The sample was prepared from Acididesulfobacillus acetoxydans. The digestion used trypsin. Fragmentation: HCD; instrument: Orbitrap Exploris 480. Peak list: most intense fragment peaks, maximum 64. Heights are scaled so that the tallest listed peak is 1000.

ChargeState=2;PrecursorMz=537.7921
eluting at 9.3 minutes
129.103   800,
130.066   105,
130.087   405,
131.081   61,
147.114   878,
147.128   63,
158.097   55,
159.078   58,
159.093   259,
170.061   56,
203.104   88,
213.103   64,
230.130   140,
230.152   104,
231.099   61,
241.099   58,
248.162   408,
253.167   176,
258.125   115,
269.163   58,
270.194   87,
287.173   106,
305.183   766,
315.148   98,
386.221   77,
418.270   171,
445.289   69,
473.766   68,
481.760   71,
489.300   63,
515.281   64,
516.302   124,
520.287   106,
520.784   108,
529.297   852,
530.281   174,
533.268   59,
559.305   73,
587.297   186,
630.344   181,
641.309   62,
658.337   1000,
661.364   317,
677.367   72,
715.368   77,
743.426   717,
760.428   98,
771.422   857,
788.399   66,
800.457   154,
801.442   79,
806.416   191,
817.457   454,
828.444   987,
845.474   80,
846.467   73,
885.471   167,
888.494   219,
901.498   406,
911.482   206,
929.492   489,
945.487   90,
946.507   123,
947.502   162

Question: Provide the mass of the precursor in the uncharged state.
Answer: 1073.570 Da = 2 × (m/z − 1.00728).

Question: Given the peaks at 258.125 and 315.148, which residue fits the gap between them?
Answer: Spacing 57.023 -> glycine (G), residue mass 57.021.

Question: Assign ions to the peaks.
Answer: 147.114 = y1 | 445.289 = y4 | 661.364 = y6 | 760.428 = y7 | 817.457 = y8 | 888.494 = y9 | 258.125 = b2 | 315.148 = b3 | 129.103 = y1-H2O | 130.087 = y1-NH3 | 230.130 = a2 | 159.093 = immonium W

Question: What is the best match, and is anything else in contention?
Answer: WAGVSEAARK
Match confidence: 99%

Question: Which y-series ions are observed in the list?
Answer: y1, y4, y6, y7, y8 and y9.

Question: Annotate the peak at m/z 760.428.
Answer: That peak, m/z 760.428, is y7: the last 7 residues (VSEAARK), charge 1+.

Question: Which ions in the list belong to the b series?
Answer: b2 and b3.

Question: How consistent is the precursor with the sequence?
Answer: With a calculated m/z of 537.7882, the error comes to +7.3 ppm.